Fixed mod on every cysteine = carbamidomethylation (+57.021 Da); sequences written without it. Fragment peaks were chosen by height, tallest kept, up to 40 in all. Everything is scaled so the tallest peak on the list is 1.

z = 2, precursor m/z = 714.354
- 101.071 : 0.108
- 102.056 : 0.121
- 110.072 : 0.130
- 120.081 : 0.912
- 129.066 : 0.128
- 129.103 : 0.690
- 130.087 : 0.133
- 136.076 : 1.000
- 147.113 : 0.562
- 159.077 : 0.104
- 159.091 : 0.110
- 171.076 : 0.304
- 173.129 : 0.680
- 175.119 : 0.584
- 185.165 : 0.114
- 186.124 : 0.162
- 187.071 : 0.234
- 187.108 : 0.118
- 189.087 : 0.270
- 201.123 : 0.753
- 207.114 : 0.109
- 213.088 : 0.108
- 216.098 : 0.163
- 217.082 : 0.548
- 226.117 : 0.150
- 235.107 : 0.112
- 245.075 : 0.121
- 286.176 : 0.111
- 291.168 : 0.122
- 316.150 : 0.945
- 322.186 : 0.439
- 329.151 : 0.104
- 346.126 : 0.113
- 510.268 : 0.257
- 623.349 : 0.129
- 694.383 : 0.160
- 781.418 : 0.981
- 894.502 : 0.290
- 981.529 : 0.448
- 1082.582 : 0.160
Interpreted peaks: 102.056 (imm(E)), 120.081 (imm(F)), 159.077 (int SA), 173.129 (int SL-CO), 175.119 (y(1)), 189.087 (a(2)), 201.123 (int SL), 207.114 (int SF-CO), 217.082 (b(2)), 235.107 (int SF), 245.075 (int DE), 286.176 (int AIT), 322.186 (y(2)), 346.126 (b(3)), 510.268 (y(4)), 623.349 (y(5)), 694.383 (y(6)), 781.418 (y(7)), 894.502 (y(8)), 981.529 (y(9)), 1082.582 (y(10))
Plausible peptides:
  TDETSLSAITSFR, probability 99%
PTMs: none
Calculated mass: 1426.6940 Da
Intensity explained: 58%
Protein: Uncharacterized protein (PHATRDRAFT_33888, B7FU55)
Measured neutral mass: 1426.693 Da

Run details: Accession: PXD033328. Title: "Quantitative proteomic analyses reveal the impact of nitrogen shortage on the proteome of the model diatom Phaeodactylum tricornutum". The sample originates from Phaeodactylum tricornutum. The sample: strain: Pt1 CCMP2561; material: cells; time: 7 days. Proteins were digested with trypsin. Spectra were recorded on Q Exactive HF using HCD fragmentation.